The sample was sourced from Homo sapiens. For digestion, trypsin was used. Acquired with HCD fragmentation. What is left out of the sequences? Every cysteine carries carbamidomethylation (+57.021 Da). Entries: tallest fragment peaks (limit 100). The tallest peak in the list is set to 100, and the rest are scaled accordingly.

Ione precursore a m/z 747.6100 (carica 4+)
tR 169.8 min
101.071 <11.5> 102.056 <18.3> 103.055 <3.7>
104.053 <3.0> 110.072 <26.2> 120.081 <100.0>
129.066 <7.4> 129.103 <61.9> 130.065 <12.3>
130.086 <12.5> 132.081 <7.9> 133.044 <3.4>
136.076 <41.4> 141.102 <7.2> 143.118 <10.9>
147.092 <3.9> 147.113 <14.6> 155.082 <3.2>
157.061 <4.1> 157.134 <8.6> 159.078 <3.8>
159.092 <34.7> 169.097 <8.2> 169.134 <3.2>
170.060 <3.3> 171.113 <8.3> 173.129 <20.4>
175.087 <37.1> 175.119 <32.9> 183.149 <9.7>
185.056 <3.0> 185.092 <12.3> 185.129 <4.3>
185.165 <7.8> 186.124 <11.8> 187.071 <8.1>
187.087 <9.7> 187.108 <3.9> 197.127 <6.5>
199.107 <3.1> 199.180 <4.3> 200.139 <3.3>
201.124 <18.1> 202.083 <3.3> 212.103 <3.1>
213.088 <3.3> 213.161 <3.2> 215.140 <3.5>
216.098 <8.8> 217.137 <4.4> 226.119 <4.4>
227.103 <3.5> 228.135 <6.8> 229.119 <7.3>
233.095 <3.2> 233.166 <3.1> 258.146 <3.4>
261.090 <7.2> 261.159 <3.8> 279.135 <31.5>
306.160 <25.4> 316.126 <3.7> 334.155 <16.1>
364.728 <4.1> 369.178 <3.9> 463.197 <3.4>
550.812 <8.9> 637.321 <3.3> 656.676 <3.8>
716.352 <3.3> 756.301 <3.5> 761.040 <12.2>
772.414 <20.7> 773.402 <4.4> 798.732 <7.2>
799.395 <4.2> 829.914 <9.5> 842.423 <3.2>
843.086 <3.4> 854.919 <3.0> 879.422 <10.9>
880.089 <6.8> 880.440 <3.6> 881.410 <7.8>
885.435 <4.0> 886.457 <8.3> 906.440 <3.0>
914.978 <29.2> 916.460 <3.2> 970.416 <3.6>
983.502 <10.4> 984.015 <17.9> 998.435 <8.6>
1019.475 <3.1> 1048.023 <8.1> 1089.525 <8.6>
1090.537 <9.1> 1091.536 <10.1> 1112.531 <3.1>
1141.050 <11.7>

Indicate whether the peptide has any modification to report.
No.

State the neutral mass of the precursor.
A neutral mass of 2986.411 Da follows from (m/z − 1.00728) × 4.

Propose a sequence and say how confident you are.
FWEMIGEEHGIDLAGSDRGASALQLER
ID confidence: 90%

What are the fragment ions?
120.081 → immonium F
159.092 → immonium W
175.119 → y1+
914.978 → y18++
110.072 → immonium H
306.160 → a2+
772.414 → y15++
102.056 → immonium E
334.155 → b2+
761.040 → y22+++
1141.050 → y22++
101.071 → immonium Q
983.502 → y19++
829.914 → y16++
550.812 → y10++
216.098 → int(AGS)
886.457 → y17++
1048.023 → y20++
798.732 → y23+++
885.435 → y25+++
463.197 → b3+
842.423 → y24+++
1112.531 → y21++
104.053 → immonium M

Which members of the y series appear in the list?
y1, y10, y15, y16, y17, y18, y19, y20, y21, y22, y23, y24 and y25.